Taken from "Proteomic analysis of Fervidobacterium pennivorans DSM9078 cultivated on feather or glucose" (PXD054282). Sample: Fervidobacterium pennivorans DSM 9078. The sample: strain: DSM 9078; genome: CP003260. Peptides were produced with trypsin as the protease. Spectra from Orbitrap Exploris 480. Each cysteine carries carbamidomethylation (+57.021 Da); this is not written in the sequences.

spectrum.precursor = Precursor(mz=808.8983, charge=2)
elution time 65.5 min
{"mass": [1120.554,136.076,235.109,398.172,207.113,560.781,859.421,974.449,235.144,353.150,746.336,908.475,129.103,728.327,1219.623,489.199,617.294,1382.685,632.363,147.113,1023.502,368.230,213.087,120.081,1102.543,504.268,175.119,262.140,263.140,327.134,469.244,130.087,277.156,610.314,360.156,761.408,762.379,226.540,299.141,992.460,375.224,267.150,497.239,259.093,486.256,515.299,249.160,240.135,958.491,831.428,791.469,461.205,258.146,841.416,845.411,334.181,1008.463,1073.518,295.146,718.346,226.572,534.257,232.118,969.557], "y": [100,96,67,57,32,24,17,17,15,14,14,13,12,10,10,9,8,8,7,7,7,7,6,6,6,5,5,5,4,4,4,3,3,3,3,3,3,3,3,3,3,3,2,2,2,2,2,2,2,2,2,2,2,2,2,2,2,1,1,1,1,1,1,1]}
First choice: FFFEDEGKEIVEK
Estimated confidence: 80%
Also possible: FFFEDEGKIEVEK (5%)
Neutral mass: 1615.782 Da
Assigned peaks (best match): y1 147.113; y3 375.224; b2 295.146; y1-H2O 129.103; y1-NH3 130.087; y2-H2O 258.146; a2 267.150; Imm-F 120.081